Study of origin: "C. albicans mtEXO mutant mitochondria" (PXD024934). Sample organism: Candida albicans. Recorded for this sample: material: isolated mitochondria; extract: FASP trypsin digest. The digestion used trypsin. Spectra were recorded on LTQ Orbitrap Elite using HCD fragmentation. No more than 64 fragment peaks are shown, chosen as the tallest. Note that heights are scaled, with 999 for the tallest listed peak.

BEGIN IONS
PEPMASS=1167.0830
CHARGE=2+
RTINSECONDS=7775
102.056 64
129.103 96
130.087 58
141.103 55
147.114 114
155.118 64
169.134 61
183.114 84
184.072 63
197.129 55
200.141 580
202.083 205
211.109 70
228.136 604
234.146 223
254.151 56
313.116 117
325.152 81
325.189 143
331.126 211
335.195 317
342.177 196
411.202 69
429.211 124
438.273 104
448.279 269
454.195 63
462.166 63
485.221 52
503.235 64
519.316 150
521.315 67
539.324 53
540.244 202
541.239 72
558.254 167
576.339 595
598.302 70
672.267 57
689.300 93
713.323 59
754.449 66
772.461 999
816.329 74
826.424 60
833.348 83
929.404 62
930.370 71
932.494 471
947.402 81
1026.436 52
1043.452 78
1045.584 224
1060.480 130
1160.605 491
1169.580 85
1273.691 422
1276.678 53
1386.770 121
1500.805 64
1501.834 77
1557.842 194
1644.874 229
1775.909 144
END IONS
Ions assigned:
147.114	y1
234.146	y2
335.195	y3
448.279	y4
519.316	y5
576.339	y6
772.461	y8
932.494	y9
1045.584	y10
1160.605	y11
1273.691	y12
1386.770	y13
1500.805	y14
1557.842	y15
1644.874	y16
1775.909	y17
228.136	b2
342.177	b3
429.211	b4
558.254	b5
689.300	b6
833.348	b8
947.402	b9
1060.480	b10
129.103	y1-H2O
130.087	y1-NH3
754.449	y8-H2O
211.109	b2-NH3
325.152	b3-NH3
411.202	b4-H2O
540.244	b5-H2O
672.267	b6-NH3
816.329	b8-NH3
930.370	b9-NH3
1043.452	b10-NH3
200.141	a2
169.134	int(PV-CO)
184.072	int(NS-H2O)
197.129	int(PV)
202.083	int(NS)
254.151	int(PVG)
313.116	int(NSE-H2O)
325.189	int(PVGA)
331.126	int(NSE)
438.273	int(PVGAL)
462.166	int(NSEM)
539.324	int(PVGALT)
102.056	imm E
Ranking:
1) NINSEMSGNIIDLC(+57.02)PVGALTSK [0.99]
Molecular formula: C97H165N27O35S2 | Calculated mass: 2332.1403 Da | Intensity explained: 90% | Backbone bonds with an ion: 19 of 21 | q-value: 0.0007 | From protein: NADH-ubiquinone oxidoreductase 78 kDa subunit, mitochondrial (CAALFM_CR10140WA, A0A1D8PU51)